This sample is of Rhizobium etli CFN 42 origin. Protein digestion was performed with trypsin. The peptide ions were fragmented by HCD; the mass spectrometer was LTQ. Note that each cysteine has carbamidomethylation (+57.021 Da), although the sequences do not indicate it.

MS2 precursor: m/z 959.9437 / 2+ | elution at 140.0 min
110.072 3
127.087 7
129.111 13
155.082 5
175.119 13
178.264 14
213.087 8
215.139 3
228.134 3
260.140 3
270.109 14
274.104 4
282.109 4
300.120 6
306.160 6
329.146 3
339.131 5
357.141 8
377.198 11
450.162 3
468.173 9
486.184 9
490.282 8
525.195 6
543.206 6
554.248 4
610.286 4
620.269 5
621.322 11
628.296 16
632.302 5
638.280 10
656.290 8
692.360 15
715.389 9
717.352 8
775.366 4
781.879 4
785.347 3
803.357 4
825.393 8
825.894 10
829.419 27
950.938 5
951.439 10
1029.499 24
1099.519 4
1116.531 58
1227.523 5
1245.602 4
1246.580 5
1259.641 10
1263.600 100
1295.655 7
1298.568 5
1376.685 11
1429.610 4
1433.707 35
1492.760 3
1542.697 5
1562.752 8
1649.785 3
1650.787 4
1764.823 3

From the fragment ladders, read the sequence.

The precursor ion (m/z 959.9437, charge 2+) has a neutral mass of 1917.873 Da.

y series, read from the C-terminus, beginning at water plus a proton (19.018):
y1 175.119: +156.101 = R
y2 306.160: +131.041 = M
y3 377.198: +71.038 = A
y4 490.282: +113.084 = L/I
y5 621.322: +131.040 = M
y6 692.360: +71.038 = A
y7 829.419: +137.059 = H
y9 1029.499: +200.080 = tentatively A + E, order unknown
y10 1116.531: +87.032 = S
y11 1263.600: +147.069 = F
y12 1376.685: +113.085 = L/I
y13 1433.707: +57.022 = G
y14 1562.752: +129.045 = E
y15 1649.785: +87.033 = S
y16 1764.823: +115.038 = D
Subtract the last y ion from the whole peptide (MH+): 154.06 = tentatively G + P, order unknown

b series from the N-terminal end, starting value H+ (1.007):
b2 155.082: +154.075 = tentatively G + P, order unknown
b3 270.109: +115.027 = D
b4 357.141: +87.032 = S
b5 486.184: +129.043 = E
b6 543.206: +57.022 = G
b7 656.290: +113.084 = L/I
b8 803.357: +147.067 = F
b(n) 1227.523: +424.166 = a stretch that the mass alone does not identify
b(n) 1298.568: +71.045 = A
b(n) 1429.610: +131.042 = M
b(n) 1542.697: +113.087 = L/I
Gap between the last b ion and the whole peptide (MH+, less water): 358.17 = a stretch that the mass alone does not identify

Result: [gap 154.075]DSEGLFS[gap 200.080]HAMLAMR, incomplete where a mass is shown. Read L as L or I.

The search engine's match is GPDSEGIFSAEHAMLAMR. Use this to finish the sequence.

Gap 154.075 -> GP (154.074)
Gap 200.080 -> AE (200.080)
The peptide's calculated mass is 1917.871 Da.

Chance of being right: 99%
Fragment ions:
110.07	imm. H
127.09	a2
155.08	b2
175.12	y1
213.09	internal PD
270.11	b3
274.10	internal SEG
282.11	internal PDS-H2O
300.12	internal PDS
306.16	y2
329.15	a4
339.13	b4-H2O
357.14	b4
377.20	y3
468.17	b5-H2O
486.18	b5
490.28	y4
525.20	b6-H2O
543.21	b6
621.32	y5
628.30	a7
632.30	y11^2
638.28	b7-H2O
656.29	b7
692.36	y6
717.35	y13^2
775.37	a8
781.88	y14^2
785.35	b8-H2O
803.36	b8
825.39	y15^2
825.89	y15^2 M+1
829.42	y7
950.94	parent-H2O^2
951.44	parent-NH3^2
1029.50	y9
1116.53	y10
1227.52	b12
1246.58	y11-NH3
1263.60	y11
1298.57	b13
1376.69	y12
1429.61	b14
1433.71	y13
1542.70	b15
1562.75	y14
1649.79	y15
1650.79	y15 M+1
1764.82	y16